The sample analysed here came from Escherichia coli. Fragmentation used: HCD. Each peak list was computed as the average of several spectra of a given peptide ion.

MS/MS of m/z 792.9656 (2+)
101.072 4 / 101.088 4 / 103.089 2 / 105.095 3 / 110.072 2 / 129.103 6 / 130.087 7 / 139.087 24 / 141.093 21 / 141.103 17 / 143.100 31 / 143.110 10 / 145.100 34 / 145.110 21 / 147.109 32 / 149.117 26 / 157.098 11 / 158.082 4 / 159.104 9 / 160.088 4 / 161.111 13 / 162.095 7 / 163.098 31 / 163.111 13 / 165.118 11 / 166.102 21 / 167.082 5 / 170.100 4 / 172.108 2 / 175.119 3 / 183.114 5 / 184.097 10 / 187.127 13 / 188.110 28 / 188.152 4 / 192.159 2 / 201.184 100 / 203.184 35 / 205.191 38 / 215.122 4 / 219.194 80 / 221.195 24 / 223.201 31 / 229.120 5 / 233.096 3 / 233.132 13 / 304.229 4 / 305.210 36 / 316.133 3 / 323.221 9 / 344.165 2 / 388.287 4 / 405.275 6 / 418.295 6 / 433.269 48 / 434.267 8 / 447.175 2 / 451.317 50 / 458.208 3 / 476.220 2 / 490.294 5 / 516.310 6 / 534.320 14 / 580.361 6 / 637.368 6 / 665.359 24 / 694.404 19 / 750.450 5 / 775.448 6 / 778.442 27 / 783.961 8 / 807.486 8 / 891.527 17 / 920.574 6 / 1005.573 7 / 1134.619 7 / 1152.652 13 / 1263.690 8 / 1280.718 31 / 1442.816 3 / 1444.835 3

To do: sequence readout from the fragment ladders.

Precursor m/z 792.9656 at 2+ works out to 1583.917 Da neutral mass.

Start at 19.018 (water plus a proton) and follow the y series from the C-terminus:
y1 451.317: +432.299 = K(+304.21)
y2 580.361: +129.044 = E
y3 694.404: +114.043 = N
y4 807.486: +113.082 = L/I
y5 920.574: +113.088 = L/I
y7 1152.652: +232.078 = a gap, perhaps M + T
Between the last y ion and the whole peptide (MH+): 432.27 = Q with the terminal +304.21

For the b series, read from the N-terminus and start from a proton (1.007):
b1 433.269: +432.262 = Q with the terminal +304.21
b2 534.320: +101.051 = T
b3 665.359: +131.039 = M
b4 778.442: +113.083 = L/I
b5 891.527: +113.085 = L/I
b6 1005.573: +114.046 = N
b7 1134.619: +129.046 = E
End of the b ladder to MH+ - H2O: 432.29 = K(+304.21)

Answer: the peptide is [iTRAQ8plex]-QTMLINEK[iTRAQ8plex], with calculated mass 1583.917 Da. These steps cannot tell L from I.

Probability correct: 99%
Annotation:
451.32,y1
580.36,y2
694.40,y3
807.49,y4
920.57,y5
1152.65,y7
433.27,b1
534.32,b2
665.36,b3
778.44,b4
891.53,b5
1005.57,b6
1134.62,b7
516.31,b2-H2O
405.28,a1
637.37,a3
750.45,a4
783.96,parent-H2O^2
101.07,imm(Q)
305.21,cleaved tag
434.27,b1 13C